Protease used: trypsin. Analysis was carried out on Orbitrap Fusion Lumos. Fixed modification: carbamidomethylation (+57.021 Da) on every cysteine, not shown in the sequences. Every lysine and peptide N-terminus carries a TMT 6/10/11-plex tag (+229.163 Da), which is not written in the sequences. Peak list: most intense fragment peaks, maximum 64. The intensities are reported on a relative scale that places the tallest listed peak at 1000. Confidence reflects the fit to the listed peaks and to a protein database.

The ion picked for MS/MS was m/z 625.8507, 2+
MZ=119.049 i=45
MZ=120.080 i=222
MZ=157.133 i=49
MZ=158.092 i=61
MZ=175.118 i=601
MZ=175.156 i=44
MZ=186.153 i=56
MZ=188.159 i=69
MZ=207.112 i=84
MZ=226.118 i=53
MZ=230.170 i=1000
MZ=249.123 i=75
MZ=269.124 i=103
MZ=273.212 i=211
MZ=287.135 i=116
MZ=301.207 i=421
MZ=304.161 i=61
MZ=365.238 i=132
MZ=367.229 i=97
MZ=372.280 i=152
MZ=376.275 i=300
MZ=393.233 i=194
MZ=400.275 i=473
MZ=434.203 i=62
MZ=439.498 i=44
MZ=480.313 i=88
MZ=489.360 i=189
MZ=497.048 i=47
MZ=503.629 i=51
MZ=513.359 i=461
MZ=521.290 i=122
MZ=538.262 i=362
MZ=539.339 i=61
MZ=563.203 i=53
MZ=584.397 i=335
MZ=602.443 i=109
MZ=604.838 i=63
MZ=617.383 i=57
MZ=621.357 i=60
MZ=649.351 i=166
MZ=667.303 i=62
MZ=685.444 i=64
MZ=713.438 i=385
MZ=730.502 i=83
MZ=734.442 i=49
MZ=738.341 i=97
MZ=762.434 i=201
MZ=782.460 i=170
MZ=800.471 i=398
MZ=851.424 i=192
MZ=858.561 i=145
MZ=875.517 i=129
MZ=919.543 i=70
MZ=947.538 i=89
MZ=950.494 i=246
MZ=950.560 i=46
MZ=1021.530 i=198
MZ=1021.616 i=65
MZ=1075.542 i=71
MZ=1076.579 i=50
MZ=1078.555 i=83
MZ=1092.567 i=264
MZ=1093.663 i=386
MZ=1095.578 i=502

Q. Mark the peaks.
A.
ion	m/z
y1+ +R	175.118
y2+ +E	304.161
y4+ +SF	538.262
y8+	950.494
b1+ +A	301.207
b5+	713.438
b6+ +S	800.471
b7+ +F	947.538
b8+ +E	1076.579
y1-NH3+	158.092
y2-NH3+	287.135
y3-NH3+	434.203
b6-H2O+	782.460
a1+	273.212
a5+	685.444
a7+	919.543
imm(F)	120.080
whole tag	230.170

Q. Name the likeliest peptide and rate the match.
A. AEIVASFER
P(correct): 95%
Also possible: n/a